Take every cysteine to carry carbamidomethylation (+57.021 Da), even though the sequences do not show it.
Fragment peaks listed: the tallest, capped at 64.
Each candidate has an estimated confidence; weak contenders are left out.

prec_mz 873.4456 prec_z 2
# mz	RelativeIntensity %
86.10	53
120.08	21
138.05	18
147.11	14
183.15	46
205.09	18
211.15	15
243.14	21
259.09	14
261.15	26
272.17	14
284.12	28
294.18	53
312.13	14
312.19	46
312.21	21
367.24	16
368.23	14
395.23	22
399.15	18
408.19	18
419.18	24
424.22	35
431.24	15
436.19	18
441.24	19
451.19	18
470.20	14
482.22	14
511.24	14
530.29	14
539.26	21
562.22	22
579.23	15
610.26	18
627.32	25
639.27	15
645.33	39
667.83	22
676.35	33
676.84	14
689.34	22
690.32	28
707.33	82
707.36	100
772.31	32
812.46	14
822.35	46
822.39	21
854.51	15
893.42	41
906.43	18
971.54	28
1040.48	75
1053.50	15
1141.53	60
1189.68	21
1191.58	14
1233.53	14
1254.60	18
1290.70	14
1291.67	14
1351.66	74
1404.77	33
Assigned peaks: 424.22 = y3 +YNK, 539.26 = y4 +D, 707.33 = y6 +PA, 822.35 = y7 +D, 893.42 = y8 +A, 1040.48 = y9 +F, 1141.53 = y10 +T, 1254.60 = y11 +L, 1351.66 = y12 +P, 395.23 = b4, 689.34 = y6-H2O, 690.32 = y6-NH3, 667.83 = y12-NH3^2, 367.24 = a4, 284.12 = ADP internal, 399.15 = DPAD internal, 645.33 = PLTFAD internal, 86.10 = imm L/I, 120.08 = imm F
Leading candidate: [-17.0265]-QGLLPLTFADPADYNK (99%)
Modifications: cyclisation to pyroglutamate on the N-terminus | Chemical formula: C81H120N18O25 | Theoretical neutral mass: 1744.8672 Da | Error: +5.4 ppm | Bond coverage: 9 of 15 | Protein: Aconitate hydratase, mitochondrial (ACO2, Q99798) | Location: 702-717 | Organism: Homo sapiens

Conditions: Sample source (organism): Homo sapiens. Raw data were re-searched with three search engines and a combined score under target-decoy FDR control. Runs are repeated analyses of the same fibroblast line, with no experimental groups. The proteins underwent trypsin digestion. MS used: TripleTOF 5600.